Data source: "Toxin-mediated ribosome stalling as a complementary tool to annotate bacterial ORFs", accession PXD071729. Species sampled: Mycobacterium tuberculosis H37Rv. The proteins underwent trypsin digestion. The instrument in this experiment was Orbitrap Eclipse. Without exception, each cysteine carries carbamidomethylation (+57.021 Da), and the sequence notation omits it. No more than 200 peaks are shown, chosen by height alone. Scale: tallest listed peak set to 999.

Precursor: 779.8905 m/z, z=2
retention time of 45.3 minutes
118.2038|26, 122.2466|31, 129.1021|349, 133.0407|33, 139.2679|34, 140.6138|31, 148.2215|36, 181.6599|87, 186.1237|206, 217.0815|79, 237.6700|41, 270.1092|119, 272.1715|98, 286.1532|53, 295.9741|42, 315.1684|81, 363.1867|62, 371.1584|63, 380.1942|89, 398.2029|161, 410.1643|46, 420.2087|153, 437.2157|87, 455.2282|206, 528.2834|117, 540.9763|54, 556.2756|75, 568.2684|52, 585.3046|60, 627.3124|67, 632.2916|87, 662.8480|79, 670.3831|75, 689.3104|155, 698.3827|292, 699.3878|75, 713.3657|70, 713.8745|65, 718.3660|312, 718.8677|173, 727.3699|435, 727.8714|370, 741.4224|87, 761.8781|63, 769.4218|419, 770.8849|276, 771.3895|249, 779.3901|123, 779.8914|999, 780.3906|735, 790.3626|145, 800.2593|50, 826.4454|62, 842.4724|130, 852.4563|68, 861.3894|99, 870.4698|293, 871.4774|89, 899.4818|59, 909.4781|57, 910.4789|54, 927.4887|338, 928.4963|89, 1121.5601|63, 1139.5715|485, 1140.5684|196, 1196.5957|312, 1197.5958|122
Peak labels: y3 (363.1867), y4 (420.2087), y6 (632.2916), y7 (689.3104), y8 (790.3626), y9 (861.3894), b2 (286.1532), b4 (528.2834), b5 (585.3046), b6 (698.3827), b7 (769.4218), b8 (870.4698), b9 (927.4887), b11 (1139.5715), b12 (1196.5957), b13²⁺ (662.8480), b14²⁺ (727.3699), y2-H2O (217.0815), b5-NH3 (568.2684), b8-H2O (852.4563), b9-H2O (909.4781), b11-H2O (1121.5601), b14-H2O²⁺ (718.3660), a7 (741.4224), a8 (842.4724), precursor-H2O²⁺ (770.8849), precursor²⁺ (779.8914), int. GK (186.1237), int. GPD (270.1092), int. GKE (315.1684), int. TGPD (371.1584), int. PDGK (398.2029), b6 isotope (699.3878), b14-H2O²⁺ isotope (718.8677), b14²⁺ isotope (727.8714), precursor-H2O²⁺ isotope (771.3895), precursor²⁺ isotope (780.3906), b8 isotope (871.4774), b9-H2O isotope (910.4789), b9 isotope (928.4963), b11 isotope (1140.5684), b12 isotope (1197.5958)
Candidate: ERELGLATGPDGKES, probability 0.99
Calculated monoisotopic mass: 1557.7635 Da; Precursor mass error: +1.9 ppm; Bond coverage: 11 of 14; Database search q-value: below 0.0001; Organism: Mycobacterium tuberculosis; Neutral mass: 1557.766 Da; Order not shown by the fragments: E1-R2, E3-L4, P10-D11